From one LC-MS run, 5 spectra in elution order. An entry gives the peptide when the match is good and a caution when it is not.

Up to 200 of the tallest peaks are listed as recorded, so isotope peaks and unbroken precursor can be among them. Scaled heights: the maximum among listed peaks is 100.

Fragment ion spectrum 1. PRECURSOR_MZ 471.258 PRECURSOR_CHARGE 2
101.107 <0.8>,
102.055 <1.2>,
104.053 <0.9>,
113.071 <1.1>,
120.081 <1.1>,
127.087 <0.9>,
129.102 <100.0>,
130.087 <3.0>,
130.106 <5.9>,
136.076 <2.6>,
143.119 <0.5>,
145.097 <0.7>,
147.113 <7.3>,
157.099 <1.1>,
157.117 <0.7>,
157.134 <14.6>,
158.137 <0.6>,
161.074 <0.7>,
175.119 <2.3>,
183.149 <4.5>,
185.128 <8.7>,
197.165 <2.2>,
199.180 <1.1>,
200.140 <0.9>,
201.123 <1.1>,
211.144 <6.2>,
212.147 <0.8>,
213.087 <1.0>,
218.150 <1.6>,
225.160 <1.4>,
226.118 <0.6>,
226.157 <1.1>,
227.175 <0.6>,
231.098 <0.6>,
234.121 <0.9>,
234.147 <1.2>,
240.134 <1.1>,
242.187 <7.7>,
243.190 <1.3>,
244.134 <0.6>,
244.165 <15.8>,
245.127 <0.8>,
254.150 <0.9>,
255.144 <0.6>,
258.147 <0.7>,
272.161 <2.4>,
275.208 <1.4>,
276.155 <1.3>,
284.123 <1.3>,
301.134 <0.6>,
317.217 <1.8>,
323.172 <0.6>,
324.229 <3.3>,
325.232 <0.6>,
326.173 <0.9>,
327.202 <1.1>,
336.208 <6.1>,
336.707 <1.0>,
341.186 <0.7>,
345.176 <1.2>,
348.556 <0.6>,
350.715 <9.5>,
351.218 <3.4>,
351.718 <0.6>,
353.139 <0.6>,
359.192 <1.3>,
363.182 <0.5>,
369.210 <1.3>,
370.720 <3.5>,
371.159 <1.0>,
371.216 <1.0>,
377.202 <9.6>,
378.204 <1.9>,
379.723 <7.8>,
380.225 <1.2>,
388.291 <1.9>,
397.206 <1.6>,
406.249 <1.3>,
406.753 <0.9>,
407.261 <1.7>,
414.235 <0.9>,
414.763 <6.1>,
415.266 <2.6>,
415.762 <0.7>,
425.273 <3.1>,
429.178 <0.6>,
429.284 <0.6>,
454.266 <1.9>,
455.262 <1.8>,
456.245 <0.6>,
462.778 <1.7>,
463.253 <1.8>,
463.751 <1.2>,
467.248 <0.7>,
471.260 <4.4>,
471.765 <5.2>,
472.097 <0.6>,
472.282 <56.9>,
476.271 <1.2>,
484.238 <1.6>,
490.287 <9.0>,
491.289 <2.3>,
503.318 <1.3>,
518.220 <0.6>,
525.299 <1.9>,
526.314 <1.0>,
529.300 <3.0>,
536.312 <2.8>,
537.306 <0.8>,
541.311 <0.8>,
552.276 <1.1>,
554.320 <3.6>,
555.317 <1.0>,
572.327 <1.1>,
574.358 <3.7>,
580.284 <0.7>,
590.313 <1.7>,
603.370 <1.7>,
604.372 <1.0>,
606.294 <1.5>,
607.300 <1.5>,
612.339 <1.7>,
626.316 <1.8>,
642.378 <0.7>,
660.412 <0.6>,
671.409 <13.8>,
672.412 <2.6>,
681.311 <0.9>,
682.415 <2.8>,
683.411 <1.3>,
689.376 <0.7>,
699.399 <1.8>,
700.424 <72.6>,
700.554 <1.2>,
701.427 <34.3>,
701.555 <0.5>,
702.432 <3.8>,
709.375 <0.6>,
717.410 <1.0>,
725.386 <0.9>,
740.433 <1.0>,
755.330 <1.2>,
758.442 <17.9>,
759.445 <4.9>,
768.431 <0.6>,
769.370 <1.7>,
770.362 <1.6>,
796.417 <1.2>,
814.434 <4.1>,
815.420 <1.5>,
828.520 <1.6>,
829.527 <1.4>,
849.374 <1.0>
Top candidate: none found
Several fragments fit a peptide of similar m/z: KDGLPDVAK [z=2] - y1 147.113, y2 218.150, y3 317.217, b4 414.235, y5 529.300, b6 626.316, y6 642.378, y7 699.399, b7 725.386, b8 796.417, y8 814.434

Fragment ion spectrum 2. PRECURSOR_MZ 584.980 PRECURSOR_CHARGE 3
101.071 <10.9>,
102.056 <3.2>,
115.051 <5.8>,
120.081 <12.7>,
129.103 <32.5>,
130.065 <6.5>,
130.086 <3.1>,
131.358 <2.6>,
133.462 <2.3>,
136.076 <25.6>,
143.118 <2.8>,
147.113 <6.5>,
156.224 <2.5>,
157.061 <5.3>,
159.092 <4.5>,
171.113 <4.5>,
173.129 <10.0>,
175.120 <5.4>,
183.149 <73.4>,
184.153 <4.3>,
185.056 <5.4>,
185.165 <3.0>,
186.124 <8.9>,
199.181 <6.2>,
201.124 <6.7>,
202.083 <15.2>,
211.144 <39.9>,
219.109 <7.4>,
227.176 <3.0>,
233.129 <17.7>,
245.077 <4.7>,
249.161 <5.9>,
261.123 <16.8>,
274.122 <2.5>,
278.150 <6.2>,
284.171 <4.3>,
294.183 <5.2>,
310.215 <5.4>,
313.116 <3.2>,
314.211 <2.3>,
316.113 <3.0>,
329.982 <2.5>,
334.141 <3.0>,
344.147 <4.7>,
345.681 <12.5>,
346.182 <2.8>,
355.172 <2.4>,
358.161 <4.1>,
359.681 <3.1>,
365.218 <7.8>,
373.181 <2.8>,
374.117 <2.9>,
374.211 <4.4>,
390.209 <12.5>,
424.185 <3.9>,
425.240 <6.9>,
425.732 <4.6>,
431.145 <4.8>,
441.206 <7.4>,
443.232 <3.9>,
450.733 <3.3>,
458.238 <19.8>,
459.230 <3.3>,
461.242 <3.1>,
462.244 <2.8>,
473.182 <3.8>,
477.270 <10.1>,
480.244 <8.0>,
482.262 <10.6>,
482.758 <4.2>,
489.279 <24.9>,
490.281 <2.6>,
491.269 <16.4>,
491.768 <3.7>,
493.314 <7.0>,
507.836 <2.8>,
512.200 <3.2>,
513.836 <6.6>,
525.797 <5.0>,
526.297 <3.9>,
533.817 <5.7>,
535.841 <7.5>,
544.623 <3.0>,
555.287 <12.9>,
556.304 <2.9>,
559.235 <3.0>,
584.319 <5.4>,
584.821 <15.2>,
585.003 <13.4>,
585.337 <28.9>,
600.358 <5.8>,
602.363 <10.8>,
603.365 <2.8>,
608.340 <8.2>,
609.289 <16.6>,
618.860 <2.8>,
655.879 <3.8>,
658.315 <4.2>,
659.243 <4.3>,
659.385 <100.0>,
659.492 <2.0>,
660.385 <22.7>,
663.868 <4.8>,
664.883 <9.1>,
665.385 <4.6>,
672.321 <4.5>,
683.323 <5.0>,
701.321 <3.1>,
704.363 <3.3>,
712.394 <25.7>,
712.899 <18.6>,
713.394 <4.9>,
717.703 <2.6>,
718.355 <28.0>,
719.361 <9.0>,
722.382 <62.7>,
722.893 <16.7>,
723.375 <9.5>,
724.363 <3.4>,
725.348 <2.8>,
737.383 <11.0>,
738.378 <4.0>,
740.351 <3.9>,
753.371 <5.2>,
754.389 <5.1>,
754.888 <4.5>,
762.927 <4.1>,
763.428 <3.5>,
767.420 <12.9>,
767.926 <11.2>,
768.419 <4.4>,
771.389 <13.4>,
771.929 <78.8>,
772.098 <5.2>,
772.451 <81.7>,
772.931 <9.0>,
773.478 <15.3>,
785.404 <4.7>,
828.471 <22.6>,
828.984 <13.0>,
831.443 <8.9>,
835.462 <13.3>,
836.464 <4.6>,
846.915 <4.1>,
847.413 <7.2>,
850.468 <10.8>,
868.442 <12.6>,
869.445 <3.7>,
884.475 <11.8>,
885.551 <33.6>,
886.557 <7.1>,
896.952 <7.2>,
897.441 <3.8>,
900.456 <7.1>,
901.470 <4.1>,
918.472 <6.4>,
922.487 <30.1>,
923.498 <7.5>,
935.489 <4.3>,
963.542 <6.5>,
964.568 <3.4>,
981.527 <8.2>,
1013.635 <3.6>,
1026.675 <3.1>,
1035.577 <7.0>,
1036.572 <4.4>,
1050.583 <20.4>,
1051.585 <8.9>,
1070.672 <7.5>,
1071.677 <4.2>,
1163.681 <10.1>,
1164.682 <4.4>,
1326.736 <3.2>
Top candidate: KSNQPYISLLEDAFK (confidence 0.99)
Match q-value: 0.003
Annotated peaks:
y1 147.113
y2 294.183
y3 365.218
y4 480.244
y5 609.289
y6 722.382
y7 835.462
y8 922.487
y9 1035.577
b4 458.238
b5 555.287
b5^2+ 278.150
b6 718.355
b6^2+ 359.681
b7 831.443
b8 918.472
y1-18 129.103
y1-17 130.086
y6-18 704.363
b4-17 441.206
b6-17 701.321
b8-18 900.456
b8-18^2+ 450.733
int. ISL 314.211
int. EDA 316.113
int. DAF 334.141
int. LED 358.161
int. PYI 374.211
int. PYIS 461.242
int. YISL 477.270
imm(Q) 101.071
imm(E) 102.056
imm(F) 120.081
imm(Y) 136.076
b6 iso1 719.361
y7 iso1 836.464
y8 iso1 923.498
y9 iso1 1036.572

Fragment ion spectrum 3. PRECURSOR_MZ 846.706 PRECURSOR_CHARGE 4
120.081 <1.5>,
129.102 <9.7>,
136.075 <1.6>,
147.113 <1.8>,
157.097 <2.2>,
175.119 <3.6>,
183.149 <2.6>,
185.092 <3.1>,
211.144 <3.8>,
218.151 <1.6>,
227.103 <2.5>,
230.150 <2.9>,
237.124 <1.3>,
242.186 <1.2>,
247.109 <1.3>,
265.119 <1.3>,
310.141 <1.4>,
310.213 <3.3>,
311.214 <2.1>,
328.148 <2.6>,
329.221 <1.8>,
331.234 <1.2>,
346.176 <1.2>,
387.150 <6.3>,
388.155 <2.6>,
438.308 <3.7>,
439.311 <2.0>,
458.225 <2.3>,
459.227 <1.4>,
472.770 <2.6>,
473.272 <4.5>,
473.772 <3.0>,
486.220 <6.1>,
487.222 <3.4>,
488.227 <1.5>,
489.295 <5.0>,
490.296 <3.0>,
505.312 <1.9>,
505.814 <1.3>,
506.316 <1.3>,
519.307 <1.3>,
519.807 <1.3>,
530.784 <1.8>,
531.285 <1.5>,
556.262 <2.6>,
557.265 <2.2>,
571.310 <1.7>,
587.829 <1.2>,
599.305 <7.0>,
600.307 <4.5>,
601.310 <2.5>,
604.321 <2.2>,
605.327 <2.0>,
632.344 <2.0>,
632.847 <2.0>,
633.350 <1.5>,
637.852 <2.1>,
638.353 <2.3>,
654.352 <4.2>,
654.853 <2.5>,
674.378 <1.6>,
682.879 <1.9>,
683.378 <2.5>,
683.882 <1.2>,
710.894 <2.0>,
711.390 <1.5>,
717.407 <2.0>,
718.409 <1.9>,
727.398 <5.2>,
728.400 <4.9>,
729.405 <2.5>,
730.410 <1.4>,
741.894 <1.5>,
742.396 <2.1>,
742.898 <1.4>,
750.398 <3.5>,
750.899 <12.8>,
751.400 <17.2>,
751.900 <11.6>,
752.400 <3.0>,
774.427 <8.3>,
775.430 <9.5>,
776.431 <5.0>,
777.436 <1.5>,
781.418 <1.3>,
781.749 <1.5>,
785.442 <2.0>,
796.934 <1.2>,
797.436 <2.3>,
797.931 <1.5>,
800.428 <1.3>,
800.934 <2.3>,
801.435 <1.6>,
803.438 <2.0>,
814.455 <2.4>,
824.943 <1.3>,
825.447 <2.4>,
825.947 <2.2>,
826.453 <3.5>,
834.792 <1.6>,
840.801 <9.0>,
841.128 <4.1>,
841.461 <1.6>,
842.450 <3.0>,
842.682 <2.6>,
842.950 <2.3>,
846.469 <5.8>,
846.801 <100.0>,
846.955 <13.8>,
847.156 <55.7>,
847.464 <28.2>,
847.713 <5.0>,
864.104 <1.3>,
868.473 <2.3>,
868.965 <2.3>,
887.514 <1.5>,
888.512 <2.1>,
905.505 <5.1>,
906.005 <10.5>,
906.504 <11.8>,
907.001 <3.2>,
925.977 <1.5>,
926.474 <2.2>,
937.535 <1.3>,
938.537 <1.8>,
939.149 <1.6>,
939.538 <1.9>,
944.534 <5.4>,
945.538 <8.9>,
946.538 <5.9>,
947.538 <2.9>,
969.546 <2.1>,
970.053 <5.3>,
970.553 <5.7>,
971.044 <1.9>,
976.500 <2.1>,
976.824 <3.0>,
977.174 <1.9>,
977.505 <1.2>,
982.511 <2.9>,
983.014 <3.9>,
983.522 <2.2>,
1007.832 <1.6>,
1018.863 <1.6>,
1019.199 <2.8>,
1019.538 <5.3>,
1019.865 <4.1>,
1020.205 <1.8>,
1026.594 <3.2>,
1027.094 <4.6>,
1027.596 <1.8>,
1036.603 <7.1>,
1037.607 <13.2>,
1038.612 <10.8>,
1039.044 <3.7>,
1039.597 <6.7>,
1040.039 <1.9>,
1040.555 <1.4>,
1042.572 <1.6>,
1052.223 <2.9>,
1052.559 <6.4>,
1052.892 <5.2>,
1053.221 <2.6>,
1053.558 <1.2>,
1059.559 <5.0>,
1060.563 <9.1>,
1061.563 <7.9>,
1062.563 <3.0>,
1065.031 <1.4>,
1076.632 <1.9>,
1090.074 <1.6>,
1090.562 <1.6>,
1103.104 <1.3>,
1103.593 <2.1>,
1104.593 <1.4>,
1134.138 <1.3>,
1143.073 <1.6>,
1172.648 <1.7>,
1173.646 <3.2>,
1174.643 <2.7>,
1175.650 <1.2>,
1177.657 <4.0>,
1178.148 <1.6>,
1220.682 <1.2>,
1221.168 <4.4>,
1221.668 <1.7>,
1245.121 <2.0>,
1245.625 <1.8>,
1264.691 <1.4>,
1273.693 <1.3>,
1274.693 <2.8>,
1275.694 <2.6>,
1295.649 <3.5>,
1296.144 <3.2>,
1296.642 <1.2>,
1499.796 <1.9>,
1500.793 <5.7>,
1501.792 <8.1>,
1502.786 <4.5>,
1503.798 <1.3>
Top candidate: unknown

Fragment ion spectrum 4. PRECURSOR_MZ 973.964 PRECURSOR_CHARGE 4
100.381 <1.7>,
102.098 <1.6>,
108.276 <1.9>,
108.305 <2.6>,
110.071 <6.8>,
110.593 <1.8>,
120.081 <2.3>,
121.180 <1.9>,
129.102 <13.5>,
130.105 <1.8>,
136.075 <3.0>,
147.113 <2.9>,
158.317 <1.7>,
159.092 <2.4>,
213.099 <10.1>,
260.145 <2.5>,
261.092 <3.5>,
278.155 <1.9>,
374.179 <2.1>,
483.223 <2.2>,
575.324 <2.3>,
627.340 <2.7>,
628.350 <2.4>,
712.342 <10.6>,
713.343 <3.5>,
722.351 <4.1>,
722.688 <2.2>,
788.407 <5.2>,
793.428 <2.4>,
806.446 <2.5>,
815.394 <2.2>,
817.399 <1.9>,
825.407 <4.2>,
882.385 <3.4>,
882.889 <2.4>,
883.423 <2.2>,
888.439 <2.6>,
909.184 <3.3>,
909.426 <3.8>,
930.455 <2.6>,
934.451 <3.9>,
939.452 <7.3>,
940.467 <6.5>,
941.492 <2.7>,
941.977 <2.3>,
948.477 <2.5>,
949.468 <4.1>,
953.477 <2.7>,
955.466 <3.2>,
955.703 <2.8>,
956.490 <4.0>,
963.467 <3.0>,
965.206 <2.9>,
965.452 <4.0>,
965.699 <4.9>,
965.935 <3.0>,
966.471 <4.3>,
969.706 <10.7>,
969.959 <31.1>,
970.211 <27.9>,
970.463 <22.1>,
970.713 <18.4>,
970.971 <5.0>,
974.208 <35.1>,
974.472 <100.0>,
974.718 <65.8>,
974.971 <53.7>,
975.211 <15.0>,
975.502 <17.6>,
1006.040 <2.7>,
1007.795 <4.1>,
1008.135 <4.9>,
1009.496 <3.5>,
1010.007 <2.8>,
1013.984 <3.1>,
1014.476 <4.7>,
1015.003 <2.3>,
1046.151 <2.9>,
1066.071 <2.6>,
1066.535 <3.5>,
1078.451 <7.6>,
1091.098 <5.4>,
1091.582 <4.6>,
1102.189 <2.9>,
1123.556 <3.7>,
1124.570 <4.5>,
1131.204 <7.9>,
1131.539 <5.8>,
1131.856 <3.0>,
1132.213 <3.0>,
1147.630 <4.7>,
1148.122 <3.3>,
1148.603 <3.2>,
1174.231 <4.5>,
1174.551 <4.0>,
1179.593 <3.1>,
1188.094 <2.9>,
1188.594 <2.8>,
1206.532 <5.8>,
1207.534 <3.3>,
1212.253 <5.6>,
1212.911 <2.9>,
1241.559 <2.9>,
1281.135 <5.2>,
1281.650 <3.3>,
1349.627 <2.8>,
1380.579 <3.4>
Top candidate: no reliable match

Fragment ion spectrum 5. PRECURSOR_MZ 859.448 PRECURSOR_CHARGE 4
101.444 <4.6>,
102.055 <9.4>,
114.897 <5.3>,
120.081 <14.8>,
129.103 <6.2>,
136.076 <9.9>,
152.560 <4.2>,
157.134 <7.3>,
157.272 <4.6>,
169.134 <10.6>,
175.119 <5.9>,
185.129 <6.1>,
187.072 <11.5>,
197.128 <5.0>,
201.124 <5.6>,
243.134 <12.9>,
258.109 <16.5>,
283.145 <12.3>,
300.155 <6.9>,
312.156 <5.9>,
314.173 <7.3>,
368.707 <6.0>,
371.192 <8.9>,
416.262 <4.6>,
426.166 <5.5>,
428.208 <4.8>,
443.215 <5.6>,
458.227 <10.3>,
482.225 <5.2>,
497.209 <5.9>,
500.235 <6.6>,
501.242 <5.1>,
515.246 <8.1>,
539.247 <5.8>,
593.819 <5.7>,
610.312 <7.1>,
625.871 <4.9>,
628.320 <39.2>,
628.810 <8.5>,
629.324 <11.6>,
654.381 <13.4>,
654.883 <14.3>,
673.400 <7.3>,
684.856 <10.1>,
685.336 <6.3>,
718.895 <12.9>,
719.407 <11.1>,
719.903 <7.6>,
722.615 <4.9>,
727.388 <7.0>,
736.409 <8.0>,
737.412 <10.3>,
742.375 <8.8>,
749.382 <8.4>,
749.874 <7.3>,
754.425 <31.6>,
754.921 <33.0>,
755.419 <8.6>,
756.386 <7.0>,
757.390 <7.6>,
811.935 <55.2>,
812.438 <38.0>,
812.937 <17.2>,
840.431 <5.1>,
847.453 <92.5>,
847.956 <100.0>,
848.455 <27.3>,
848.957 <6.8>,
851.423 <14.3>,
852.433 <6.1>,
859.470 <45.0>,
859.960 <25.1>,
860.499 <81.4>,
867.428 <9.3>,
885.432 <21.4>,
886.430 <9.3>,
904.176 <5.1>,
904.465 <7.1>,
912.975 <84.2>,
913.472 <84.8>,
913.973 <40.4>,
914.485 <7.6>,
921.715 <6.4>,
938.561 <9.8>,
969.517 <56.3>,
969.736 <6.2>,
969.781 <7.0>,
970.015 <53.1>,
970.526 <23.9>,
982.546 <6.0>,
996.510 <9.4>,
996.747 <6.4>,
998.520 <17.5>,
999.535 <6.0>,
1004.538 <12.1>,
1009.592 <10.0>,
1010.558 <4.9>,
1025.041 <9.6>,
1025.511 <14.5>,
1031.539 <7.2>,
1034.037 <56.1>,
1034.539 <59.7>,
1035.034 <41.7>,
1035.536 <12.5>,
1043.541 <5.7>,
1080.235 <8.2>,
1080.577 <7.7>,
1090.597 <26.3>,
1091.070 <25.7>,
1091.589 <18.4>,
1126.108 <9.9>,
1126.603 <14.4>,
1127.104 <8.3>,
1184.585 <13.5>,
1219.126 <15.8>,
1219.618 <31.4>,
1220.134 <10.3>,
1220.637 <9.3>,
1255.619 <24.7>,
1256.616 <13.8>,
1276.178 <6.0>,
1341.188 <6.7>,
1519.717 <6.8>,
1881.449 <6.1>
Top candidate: no confident match

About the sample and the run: Species in the dataset: Cellulophaga lytica and Pseudosulfitobacter pseudonitzschiae. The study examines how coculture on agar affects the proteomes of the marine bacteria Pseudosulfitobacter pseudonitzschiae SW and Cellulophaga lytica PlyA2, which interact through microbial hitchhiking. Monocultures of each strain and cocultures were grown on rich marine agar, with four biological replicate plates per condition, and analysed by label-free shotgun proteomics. Sample details: material: cells from agar colonies; medium: RMAR agar (1.2% agar). Enzyme: trypsin. Which instrument and fragmentation? Orbitrap Exploris 480 and HCD.